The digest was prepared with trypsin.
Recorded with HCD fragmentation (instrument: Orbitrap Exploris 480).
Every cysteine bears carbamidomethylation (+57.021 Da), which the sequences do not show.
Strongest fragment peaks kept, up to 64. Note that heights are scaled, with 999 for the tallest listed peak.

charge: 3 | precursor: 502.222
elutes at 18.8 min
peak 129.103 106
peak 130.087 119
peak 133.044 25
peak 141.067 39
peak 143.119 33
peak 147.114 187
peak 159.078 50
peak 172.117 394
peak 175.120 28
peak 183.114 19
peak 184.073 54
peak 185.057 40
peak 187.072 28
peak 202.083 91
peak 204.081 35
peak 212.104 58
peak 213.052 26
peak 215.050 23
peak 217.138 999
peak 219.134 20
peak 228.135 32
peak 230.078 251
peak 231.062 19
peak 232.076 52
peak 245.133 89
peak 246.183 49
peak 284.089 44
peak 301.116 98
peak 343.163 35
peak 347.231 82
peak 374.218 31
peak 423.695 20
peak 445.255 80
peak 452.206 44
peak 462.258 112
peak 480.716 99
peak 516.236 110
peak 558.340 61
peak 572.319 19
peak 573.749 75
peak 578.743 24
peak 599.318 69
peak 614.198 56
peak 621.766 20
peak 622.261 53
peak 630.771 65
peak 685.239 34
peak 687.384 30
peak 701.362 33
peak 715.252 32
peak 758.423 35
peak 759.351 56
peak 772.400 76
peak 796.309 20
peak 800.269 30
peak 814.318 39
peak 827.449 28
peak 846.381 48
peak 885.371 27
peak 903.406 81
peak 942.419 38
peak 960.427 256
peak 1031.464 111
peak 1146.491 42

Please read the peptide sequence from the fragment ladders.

Converting the precursor at m/z 502.222 (3+) to neutral mass gives 1503.644 Da.

y ladder as read from the C-terminus, with water plus a proton (19.018) as the base:
y1 147.114: +128.096 = K
y2 246.183: +99.069 = V
y3 347.231: +101.048 = T
y4 462.258: +115.027 = possibly D
y5 599.318: +137.060 = H
y6 759.351: +160.033 = C(+57.02)
y7 846.381: +87.030 = S
y8 903.406: +57.025 = G
y9 960.427: +57.021 = G
y10 1031.464: +71.037 = A
y11 1146.491: +115.027 = D
Final y -> MH+: 358.16 = a stretch that the mass alone does not identify

These steps get as far as <358.16>DAGGSCH<115.027>TVK, leaving the gaps open.

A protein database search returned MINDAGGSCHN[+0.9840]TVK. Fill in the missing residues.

358.16: MIN, 358.167 by calculation
115.027: N[+0.9840], 115.027 by calculation
Total: 1503.645 Da calculated, 1503.644 Da from the precursor.

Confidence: 99%
Identified fragments: 217.138 [a(2)+] | 960.427 [y(9)+] | 230.078 [int ND] | 147.114 [y(1)+] | 130.087 [y(1)-NH3+] | 462.258 [y(4)+] | 1031.464 [y(10)+] | 516.236 [y(10)++] | 129.103 [y(1)-H2O+] | 480.716 [y(9)++] | 301.116 [int NDA] | 202.083 [int GGS] | 245.133 [b(2)+] | 347.231 [y(3)+] | 903.406 [y(8)+] | 573.749 [y(11)++] | 599.318 [y(5)+] | 630.771 [y(12)++] | 759.351 [y(6)+] | 184.073 [int GGS-H2O] | 622.261 [y(12)-NH3++] | 159.078 [int DA-CO] | 246.183 [y(2)+] | 846.381 [y(7)+] | 452.206 [y(8)++] | 1146.491 [y(11)+] | 942.419 [y(9)-H2O+] | 343.163 [int IND] | 228.135 [int IN] | 187.072 [int DA] | 133.044 [imm C(cam)] | 621.766 [y(12)-H2O++] | 423.695 [y(7)++]